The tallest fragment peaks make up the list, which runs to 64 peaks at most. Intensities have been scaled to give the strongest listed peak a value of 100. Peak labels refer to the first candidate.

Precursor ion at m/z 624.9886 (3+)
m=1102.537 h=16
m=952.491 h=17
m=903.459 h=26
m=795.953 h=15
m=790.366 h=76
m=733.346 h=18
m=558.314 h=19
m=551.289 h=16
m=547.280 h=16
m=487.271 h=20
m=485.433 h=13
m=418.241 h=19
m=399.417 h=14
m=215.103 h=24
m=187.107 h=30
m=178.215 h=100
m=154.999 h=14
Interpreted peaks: 187.107 (a2) | 215.103 (b2) | 418.241 (y4) | 487.271 (internal K(gg)ML) | 547.280 (y5) | 551.289 (y11++) | 733.346 (y7) | 790.366 (y8) | 903.459 (y9) | 952.491 (b8-H2O)
ID: DVAK(gg)MLPTLGGEEGVSR
Conf.: fairly high
Modifications: a diglycine remnant of ubiquitin on K4
Explained intensity: 58%
Cleavages seen: 7 of 16

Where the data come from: Material from Homo sapiens was analysed. Recorded for this sample: strain: HEK293T; material: cells; extract: K-ε-GG ubiquitin remnant peptide enrichment. Digest: trypsin. Mass spectrometer Orbitrap Fusion Lumos, fragmentation HCD.